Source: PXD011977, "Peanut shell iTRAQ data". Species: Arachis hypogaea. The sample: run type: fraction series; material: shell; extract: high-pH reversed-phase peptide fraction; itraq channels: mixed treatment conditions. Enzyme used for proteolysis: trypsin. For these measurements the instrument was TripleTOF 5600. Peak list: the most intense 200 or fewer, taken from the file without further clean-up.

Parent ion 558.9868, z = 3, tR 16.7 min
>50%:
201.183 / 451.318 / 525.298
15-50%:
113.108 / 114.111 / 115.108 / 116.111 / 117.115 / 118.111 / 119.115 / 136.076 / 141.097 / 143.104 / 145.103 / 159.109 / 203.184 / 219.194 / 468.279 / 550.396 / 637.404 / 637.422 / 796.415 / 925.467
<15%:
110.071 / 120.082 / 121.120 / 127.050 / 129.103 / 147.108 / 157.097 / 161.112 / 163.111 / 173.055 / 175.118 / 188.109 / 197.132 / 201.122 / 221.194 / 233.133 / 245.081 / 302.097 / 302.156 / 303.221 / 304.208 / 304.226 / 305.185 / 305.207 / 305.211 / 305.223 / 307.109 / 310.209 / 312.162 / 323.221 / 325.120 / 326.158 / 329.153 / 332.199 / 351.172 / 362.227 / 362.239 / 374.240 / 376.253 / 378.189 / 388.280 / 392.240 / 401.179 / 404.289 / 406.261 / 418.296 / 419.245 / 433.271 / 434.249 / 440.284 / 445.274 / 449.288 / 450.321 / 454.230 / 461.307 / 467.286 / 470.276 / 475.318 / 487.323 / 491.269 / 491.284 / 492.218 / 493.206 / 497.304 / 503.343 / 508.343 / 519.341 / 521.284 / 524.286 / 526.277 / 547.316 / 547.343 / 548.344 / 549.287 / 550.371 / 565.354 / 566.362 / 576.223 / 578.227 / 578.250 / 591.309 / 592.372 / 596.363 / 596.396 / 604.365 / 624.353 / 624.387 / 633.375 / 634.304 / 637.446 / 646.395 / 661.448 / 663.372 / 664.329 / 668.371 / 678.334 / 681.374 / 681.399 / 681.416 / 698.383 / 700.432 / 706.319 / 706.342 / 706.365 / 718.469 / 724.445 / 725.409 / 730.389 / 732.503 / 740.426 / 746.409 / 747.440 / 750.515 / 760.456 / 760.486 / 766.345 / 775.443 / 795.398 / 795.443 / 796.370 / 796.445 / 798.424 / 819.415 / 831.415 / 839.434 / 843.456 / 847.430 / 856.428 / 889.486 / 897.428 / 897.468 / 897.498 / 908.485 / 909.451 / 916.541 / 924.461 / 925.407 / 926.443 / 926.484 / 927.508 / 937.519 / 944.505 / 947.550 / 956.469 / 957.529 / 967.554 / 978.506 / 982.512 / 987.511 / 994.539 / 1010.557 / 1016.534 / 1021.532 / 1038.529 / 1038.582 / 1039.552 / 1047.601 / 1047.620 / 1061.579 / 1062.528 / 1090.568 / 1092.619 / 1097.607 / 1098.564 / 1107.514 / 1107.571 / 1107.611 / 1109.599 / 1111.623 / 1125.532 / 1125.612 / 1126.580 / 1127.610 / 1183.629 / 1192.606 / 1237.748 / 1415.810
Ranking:
#1 [+304.2054]-YGVGDELSVK[+304.2054], secure, 99%
Modified residues: an iTRAQ 8-plex tag on the N-terminus and an iTRAQ 8-plex tag on K10 | Monoisotopic mass: 1673.9450 Da | Mass error: -3.8 ppm | Matched intensity: 49% | Backbone bonds with an ion: 8 of 9 | Measured neutral mass: 1673.939 Da | Order not fixed by the main ion series: V3-G4
Matched peaks: tag reporter (113.11), tag reporter (114.11), tag reporter (115.11), tag reporter (116.11), tag reporter (117.12), tag reporter (118.11), tag reporter (119.12), tag reporter (121.12), int GV-CO (129.10), imm Y (136.08), int GV (157.10), y3-H2O(2+) (310.21), y5(2+) (440.28), y1 (451.32), b1 (468.28), a2 (497.30), b2 (525.30), y2 (550.40), a3 (596.36), y3 (637.42), b4-H2O (663.37), b4 (681.40), y4-H2O (732.50), y4 (750.52), b5 (796.42), a6 (897.47), b6 (925.47), a7 (1010.56), b7 (1038.53), b8-H2O (1107.57)